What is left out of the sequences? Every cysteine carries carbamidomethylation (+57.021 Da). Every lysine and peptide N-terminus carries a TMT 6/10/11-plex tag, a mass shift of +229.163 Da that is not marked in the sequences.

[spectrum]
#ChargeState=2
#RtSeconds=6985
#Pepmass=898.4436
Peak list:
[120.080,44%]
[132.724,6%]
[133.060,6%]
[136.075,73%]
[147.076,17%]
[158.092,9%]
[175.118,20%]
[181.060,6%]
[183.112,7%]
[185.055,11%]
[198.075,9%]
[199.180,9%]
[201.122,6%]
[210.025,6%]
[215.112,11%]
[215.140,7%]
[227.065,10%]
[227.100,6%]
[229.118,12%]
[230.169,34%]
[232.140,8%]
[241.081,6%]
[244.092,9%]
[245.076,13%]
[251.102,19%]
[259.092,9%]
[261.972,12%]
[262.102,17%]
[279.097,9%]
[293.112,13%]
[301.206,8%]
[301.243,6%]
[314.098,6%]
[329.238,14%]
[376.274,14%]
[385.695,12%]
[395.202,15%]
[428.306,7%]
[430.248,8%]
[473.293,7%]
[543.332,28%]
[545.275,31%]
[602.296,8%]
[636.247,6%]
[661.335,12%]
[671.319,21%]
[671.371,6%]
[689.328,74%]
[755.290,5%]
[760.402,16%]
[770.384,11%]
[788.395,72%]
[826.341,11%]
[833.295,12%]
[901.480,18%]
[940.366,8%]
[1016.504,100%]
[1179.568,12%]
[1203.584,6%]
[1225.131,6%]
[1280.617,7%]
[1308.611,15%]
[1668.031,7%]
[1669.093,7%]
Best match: AEDGSVIDYELIDQ 0.99
Modified residues: only the fixed ones | Elemental formula: C75[13C]4H123N16[15N]O30 | Calculated mass: 1794.8726 Da | Precursor error: +0.0 ppm | Bond coverage: 12 of 13 | Neutral mass: 1794.873 Da | Termini: one end was not made by the enzyme | Residues the ladder does not order: none
Annotated peaks:
mz,ion
1016.50,b8
689.33,b5
136.08,Y immonium
788.40,b6
230.17,cleaved tag
545.28,b3
671.32,b5-H2O
251.10,int. DY-CO
901.48,b7
262.10,y2
147.08,y1
760.40,a6
1308.61,b10
293.11,int. YE
245.08,y2-NH3
661.34,a5
229.12,int. ID
1179.57,b9
770.38,b6-H2O
279.10,int. DY
244.09,y2-H2O
602.30,b4
301.21,b1
430.25,b2
1280.62,a10
201.12,int. ID-CO

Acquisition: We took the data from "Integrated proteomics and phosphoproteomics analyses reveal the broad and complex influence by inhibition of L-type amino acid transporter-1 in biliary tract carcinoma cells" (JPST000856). Sample source (organism): Homo sapiens. Protease: trypsin. The experiment used Q Exactive as its mass spectrometer.